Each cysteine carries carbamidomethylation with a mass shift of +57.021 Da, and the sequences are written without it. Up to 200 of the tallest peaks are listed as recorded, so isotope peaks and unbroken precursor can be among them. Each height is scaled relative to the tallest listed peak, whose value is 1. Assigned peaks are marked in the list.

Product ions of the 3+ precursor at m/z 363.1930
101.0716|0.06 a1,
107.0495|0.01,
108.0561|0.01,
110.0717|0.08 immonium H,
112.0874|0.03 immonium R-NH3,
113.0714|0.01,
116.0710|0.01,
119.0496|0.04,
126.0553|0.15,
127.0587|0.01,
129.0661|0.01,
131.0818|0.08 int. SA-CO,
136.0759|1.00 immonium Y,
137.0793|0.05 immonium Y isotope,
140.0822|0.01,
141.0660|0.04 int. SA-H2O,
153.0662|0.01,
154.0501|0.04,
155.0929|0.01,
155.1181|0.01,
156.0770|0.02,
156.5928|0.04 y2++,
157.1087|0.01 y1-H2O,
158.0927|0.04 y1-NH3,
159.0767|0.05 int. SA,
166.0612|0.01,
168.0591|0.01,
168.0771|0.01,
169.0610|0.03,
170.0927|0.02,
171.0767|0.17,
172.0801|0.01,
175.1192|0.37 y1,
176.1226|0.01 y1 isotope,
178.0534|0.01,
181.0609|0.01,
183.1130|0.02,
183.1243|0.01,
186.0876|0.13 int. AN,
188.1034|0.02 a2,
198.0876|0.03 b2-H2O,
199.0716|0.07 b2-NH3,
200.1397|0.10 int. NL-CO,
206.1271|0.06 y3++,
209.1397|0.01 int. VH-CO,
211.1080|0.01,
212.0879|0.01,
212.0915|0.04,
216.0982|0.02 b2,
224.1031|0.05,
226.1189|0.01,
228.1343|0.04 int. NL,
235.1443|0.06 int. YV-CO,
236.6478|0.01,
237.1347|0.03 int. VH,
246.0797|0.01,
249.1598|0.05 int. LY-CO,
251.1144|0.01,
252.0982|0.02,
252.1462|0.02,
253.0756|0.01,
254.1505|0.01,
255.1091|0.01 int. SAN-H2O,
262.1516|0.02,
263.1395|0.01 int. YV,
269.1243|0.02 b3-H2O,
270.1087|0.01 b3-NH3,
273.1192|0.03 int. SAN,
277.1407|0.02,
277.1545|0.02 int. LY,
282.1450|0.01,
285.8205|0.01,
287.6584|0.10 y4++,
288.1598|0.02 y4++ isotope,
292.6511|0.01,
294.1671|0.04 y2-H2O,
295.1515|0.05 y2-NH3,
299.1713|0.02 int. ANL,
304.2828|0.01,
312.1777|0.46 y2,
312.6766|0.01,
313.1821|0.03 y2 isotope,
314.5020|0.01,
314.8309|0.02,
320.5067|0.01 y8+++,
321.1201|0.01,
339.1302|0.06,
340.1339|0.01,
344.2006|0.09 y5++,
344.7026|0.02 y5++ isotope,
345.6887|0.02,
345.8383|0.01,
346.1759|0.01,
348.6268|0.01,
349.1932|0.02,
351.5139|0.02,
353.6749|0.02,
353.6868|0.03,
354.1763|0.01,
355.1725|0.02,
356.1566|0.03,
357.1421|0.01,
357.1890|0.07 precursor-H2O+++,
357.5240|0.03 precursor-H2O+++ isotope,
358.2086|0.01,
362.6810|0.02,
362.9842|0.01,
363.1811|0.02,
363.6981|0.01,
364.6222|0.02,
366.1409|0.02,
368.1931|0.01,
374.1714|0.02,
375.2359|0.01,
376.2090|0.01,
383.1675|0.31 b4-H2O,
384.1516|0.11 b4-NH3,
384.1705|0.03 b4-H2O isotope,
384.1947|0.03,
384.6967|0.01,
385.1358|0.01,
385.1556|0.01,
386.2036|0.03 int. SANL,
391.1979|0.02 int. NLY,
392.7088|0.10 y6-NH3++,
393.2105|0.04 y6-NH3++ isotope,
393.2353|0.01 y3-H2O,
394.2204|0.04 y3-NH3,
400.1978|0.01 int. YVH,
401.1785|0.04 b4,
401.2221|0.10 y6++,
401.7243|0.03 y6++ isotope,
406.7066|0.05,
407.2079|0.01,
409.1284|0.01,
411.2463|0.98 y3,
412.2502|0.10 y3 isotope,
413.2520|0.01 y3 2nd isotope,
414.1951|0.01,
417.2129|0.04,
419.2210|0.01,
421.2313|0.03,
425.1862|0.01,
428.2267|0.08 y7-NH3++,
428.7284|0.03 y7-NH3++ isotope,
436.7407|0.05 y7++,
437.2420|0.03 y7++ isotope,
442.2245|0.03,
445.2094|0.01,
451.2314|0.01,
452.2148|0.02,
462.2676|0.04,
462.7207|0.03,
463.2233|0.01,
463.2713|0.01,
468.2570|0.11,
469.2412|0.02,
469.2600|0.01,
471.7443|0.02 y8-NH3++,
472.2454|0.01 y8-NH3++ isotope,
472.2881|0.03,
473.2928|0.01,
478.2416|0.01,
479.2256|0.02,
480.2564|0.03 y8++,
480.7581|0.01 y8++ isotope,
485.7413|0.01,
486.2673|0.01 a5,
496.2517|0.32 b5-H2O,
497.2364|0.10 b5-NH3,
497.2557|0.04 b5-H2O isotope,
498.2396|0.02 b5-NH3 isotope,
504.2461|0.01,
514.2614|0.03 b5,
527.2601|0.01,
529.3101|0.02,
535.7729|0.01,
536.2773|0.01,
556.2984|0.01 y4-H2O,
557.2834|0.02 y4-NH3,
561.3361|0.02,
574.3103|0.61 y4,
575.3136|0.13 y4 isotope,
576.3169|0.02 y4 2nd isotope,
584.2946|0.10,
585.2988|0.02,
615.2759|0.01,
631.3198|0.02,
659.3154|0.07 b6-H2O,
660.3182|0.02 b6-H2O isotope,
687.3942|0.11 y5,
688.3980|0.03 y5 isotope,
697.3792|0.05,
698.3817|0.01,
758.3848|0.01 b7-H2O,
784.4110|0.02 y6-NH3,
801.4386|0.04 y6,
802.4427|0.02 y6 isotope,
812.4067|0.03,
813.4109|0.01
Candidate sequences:
* QSANLYVHR (0.99)
PTMs: none
Elemental formula: C47H74N16O14
Calculated mass: 1086.5570 Da
Precursor mass error: +0.1 ppm
Share of listed intensity explained: 77%
Backbone bonds with an ion: 8 of 8
From protein: Zinc finger protein 721 (ZNF721, Q8TF20)
Organism: Homo sapiens
Precursor neutral mass: 1086.557 Da
Order taken from the database: none

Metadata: In terms of species, the sample is from Homo sapiens. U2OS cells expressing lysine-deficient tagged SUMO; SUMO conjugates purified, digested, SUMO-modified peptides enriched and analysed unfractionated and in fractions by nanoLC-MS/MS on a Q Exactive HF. Enzyme: trypsin. Fragmentation type: HCD.